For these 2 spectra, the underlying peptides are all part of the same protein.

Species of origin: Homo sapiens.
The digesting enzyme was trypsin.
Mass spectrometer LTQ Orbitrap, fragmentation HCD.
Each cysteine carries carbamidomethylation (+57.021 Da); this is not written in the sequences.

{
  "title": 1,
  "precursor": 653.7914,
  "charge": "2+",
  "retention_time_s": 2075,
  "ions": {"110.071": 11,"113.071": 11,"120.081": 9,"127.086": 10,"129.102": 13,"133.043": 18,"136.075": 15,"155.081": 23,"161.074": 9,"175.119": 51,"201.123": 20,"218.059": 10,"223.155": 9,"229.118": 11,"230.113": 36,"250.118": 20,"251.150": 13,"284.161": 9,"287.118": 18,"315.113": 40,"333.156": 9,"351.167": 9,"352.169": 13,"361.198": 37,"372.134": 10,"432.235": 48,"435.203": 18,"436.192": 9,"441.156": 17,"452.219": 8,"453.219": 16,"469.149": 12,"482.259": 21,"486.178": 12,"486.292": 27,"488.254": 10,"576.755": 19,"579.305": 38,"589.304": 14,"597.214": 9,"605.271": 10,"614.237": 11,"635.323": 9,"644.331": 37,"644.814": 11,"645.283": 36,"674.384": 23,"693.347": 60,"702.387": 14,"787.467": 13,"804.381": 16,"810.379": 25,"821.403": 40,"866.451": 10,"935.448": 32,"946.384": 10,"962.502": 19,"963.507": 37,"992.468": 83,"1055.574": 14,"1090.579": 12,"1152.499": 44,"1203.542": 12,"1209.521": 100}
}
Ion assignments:
* 120.081 = Imm-F
* 127.086 = a2
* 133.043 = Imm-C(cam)
* 155.081 = b2
* 175.119 = y1
* 218.059 = int. GC
* 287.118 = a3
* 315.113 = b3
* 333.156 = int. NFA
* 361.198 = y2
* 372.134 = b4
* 432.235 = y3
* 469.149 = b5-NH3
* 486.178 = b5
* 576.755 = y9²⁺
* 579.305 = y4
* 597.214 = b6-NH3
* 605.271 = y10²⁺
* 614.237 = b6
* 645.283 = parent-NH3²⁺
* 693.347 = y5
* 804.381 = y6-NH3
* 821.403 = y6
* 935.448 = y7
* 946.384 = b9
* 992.468 = y8
* 1152.499 = y9
* 1209.521 = y10
Likeliest peptide: PGCGNQNFAWR
Confidence: 99%

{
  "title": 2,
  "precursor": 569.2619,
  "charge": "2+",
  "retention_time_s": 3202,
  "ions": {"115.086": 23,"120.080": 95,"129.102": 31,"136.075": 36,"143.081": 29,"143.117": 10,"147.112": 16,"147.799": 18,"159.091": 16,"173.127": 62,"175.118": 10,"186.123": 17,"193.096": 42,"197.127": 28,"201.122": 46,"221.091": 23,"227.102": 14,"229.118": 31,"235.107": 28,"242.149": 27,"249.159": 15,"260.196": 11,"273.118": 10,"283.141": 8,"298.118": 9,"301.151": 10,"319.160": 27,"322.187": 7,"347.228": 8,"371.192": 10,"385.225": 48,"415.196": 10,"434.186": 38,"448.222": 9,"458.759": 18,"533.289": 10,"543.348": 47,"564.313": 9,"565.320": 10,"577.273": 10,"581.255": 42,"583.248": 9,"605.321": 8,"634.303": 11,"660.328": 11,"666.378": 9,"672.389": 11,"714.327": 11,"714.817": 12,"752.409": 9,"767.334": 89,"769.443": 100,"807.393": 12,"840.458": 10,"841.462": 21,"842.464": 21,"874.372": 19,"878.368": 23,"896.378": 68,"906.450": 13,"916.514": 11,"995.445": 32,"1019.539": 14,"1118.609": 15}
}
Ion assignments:
* 115.086 = a2
* 120.080 = Imm-F
* 143.081 = b2
* 159.091 = Imm-W
* 242.149 = b3
* 301.151 = y3-H2O
* 319.160 = y3
* 371.192 = b4
* 415.196 = int. VEW
* 434.186 = y4
* 581.255 = y5
* 767.334 = y6
* 878.368 = y7-H2O
* 896.378 = y7
* 995.445 = y8
Likeliest peptide: AAVEWFDGKD
Confidence: 99%

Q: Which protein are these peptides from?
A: RNA-binding protein EWS (EWSR1, Q01844).

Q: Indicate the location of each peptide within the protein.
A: AAVEWFDGKD (425-434), PGCGNQNFAWR (527-537).

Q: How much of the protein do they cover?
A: The peptides include 21 of the 656 residues of the protein (3%).